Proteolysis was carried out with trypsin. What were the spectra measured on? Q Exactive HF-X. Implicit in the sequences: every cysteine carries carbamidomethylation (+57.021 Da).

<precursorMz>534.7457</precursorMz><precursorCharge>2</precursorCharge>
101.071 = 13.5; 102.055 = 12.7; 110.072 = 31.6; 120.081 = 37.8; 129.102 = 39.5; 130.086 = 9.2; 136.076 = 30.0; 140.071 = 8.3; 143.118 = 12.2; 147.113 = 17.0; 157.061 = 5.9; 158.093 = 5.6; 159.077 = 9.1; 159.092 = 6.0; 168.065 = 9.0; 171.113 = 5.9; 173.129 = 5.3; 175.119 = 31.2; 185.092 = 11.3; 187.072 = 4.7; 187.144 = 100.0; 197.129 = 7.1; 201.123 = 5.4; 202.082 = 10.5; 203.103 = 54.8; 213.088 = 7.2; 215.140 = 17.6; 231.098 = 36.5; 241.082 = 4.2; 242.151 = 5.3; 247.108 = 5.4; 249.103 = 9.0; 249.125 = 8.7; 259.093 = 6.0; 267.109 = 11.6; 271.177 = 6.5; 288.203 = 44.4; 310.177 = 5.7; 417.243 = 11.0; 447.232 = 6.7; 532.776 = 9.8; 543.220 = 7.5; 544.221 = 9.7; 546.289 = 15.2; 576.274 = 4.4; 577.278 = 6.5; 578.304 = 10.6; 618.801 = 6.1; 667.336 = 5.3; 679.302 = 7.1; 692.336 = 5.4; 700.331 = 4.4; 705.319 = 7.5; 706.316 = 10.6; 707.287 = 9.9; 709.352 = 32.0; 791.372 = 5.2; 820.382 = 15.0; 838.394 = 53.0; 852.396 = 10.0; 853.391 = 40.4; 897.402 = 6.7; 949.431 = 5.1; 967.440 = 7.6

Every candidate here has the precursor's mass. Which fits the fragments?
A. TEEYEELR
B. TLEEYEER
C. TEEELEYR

It is A, TEEYEELR.

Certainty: firm, 99%
Peaks accounted for:
a2 203.103
y6 838.394
y2 288.203
b2 231.098
y5 709.352
y1 175.119
imm Y 136.076
y4 546.289
y6-H2O 820.382
imm E 102.055
y3 417.243
y7 967.440
b2-H2O 213.088
y2-NH3 271.177
y1-NH3 158.093
y7-H2O 949.431